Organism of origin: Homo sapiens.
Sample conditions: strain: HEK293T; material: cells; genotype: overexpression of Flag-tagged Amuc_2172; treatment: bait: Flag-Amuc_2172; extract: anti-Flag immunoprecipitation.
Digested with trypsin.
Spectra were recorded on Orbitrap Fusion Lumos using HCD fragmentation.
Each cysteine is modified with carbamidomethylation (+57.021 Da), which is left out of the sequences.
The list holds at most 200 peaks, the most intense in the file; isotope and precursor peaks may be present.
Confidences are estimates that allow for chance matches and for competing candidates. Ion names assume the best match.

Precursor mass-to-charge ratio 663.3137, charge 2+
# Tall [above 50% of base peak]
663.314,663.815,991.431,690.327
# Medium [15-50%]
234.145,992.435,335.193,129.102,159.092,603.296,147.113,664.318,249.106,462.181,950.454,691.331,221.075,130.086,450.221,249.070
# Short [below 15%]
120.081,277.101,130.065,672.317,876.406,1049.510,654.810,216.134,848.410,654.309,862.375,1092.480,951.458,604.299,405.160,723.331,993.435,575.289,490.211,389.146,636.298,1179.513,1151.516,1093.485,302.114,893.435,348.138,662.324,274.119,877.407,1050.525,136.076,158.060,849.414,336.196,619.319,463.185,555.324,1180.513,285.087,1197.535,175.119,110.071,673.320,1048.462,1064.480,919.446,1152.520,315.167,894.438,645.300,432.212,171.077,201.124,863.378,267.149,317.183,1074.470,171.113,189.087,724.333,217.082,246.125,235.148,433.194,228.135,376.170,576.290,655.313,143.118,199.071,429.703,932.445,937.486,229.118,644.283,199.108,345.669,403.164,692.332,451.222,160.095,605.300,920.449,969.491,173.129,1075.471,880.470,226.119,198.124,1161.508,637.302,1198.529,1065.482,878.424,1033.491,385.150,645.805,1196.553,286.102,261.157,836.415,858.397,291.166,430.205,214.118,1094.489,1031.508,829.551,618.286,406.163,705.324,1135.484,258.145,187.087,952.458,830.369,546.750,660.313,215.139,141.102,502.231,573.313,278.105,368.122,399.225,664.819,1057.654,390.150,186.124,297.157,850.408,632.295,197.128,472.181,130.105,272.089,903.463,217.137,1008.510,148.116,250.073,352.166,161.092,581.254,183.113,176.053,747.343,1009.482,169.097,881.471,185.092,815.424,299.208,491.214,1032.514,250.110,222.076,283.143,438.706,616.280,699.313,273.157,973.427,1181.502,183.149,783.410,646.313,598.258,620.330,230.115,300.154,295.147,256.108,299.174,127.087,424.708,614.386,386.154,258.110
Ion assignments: nothing assigned
Likeliest peptide: none found
Precursor neutral mass: 1324.613 Da